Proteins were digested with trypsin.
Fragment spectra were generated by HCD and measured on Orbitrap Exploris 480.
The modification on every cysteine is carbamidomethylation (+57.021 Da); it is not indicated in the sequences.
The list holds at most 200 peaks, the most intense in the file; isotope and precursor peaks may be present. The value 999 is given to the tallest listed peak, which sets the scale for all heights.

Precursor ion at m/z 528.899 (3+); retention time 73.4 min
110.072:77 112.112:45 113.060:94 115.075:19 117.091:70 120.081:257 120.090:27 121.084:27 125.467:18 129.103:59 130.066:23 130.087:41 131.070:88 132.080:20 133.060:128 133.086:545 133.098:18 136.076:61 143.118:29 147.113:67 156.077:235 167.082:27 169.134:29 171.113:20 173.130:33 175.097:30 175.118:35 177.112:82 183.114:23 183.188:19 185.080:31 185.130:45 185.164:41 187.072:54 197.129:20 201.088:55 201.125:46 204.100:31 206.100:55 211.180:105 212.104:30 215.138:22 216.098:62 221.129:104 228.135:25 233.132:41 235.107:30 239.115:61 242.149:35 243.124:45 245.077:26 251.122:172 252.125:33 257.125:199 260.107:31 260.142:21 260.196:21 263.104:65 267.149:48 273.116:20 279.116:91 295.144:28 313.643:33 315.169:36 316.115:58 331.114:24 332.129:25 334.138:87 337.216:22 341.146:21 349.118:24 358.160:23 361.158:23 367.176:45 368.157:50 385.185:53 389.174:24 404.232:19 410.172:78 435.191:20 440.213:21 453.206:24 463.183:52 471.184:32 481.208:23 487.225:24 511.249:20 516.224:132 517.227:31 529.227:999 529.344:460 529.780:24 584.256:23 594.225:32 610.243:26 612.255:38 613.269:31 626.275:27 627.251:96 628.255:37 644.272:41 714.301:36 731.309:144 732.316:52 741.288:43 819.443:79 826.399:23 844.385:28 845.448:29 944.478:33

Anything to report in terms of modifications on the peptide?
Negative.

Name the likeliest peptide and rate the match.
{"MFFDAELSQMQTH": "99%"}

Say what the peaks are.
imm. H = 110.072, imm. F = 120.081, imm. F isotope = 121.084, y1 = 156.077, y2-H2O = 239.115, a2 = 251.122, a2 isotope = 252.125, y2 = 257.125, b2 = 279.116, y5-H2O++ = 313.643, internal DAE = 316.115, internal FDA = 334.138, y3-H2O = 367.176, y3-NH3 = 368.157, y3 = 385.185, internal FFD = 410.172, internal FDAE = 463.183, internal FFDA = 481.208, y8++ = 487.225, y4 = 516.224, y4 isotope = 517.227, a5 = 584.256, b5 = 612.255, y5-H2O = 626.275, y5-NH3 = 627.251, y5-NH3 isotope = 628.255, y5 = 644.272, y6-NH3 = 714.301, y6 = 731.309, y6 isotope = 732.316, b6 = 741.288, y7-H2O = 826.399, y7 = 844.385

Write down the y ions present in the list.
y1, y2, y3, y4, y5, y6, y7 and y8.

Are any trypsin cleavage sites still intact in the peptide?
Missed cleavages: none.

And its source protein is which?
Keratin, type II cytoskeletal 5 (KRT5, P13647), residues 305 to 317.